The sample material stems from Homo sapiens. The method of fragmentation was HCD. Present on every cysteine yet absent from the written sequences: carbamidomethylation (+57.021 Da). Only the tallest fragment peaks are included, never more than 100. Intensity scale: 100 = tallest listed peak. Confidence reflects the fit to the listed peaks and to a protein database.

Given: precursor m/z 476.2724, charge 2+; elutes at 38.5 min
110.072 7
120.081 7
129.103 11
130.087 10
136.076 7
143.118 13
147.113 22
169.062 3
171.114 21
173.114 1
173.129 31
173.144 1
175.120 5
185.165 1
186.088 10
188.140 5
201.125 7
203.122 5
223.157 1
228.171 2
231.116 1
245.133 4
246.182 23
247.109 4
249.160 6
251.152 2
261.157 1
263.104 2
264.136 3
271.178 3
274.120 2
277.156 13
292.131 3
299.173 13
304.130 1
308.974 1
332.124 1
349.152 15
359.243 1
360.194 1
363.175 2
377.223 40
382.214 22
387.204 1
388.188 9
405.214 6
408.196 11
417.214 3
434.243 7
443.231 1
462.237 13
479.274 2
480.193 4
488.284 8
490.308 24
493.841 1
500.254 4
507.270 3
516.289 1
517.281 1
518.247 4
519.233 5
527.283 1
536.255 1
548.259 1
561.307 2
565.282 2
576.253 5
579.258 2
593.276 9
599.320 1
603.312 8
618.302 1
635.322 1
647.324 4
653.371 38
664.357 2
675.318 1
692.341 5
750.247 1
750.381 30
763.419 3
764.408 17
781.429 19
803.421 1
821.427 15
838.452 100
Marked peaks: 147.113 = y1 +K, 246.182 = y2 +V, 377.223 = y3 +M, 490.308 = y4 +I, 653.371 = y5 +Y, 781.429 = y6 +Q, 838.452 = y7 +G, 171.114 = b2 +LG, 299.173 = b3 +Q, 462.237 = b4 +Y, 129.103 = y1-H2O, 130.087 = y1-NH3, 228.171 = y2-H2O, 360.194 = y3-NH3, 764.408 = y6-NH3, 821.427 = y7-NH3, 143.118 = a2, 271.178 = a3, 434.243 = a4, 186.088 = int(GQ), 203.122 = int(MV-CO), 231.116 = int(MV), 245.133 = int(IM), 249.160 = int(YI-CO), 264.136 = int(QY-CO), 277.156 = int(YI), 292.131 = int(QY), 349.152 = int(GQY), 405.214 = int(QYI), 408.196 = int(YIM), 507.270 = int(YIMV), 536.255 = int(QYIM), 136.076 = immonium Y
Call: LGQYIMVK [99%]
Chemical formula: C44H74N10O11S
Species: Homo sapiens
Measured neutral mass: 950.530 Da
Order not shown by the fragments: none